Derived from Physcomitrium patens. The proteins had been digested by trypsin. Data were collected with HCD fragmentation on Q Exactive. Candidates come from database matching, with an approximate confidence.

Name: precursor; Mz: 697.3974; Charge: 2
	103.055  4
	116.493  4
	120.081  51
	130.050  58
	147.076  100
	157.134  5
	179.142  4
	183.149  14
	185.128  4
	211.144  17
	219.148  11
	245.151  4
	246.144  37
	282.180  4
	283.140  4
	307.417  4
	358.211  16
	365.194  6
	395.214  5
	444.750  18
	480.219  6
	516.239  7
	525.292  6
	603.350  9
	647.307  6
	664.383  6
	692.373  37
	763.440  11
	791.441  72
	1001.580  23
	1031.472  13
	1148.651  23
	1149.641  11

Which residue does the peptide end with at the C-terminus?
Glutamine (Q)

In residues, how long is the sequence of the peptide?
Residue count: 13.

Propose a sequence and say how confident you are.
VVIDHGAVPIFVQ
ID confidence: very high

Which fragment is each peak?
147.076: y(1), 246.144: y(2), 603.350: y(5), 692.373: b(7), 791.441: b(8), 444.750: b(9)++, 1001.580: b(10), 1148.651: b(11), 130.050: y(1)-NH3, 183.149: int PI-CO, 211.144: int PI, 358.211: int PIF, 365.194: int HGAV, 120.081: immonium F